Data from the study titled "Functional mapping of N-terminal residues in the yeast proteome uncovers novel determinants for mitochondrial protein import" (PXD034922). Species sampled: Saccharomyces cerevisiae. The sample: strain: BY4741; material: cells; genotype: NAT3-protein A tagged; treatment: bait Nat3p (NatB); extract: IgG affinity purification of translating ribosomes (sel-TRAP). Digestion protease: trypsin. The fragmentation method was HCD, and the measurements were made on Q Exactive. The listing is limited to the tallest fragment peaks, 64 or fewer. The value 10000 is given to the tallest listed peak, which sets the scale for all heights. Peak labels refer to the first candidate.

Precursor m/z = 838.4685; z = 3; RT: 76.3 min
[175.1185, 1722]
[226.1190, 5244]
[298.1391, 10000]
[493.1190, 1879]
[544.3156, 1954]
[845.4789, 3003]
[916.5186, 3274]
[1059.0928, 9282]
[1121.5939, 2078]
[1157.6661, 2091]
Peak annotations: 175.1185 [y(1)], 544.3156 [y(4)], 845.4789 [y(7)], 916.5186 [y(8)], 1157.6661 [y(10)], 1059.0928 [y(19)²⁺], 298.1391 [b(3)], 226.1190 [internal-PQ]
Putative IDs:
1) [Acetyl]-SAPVPQLVNISHALQASTIQQIR	very likely
PTMs: acetylation on the N-terminus
Precursor mass error: +3.0 ppm
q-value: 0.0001
Protein match: RNA end formation protein 2 (REF2, P42073)
Protein positions: 2-24
Measured neutral mass: 2512.384 Da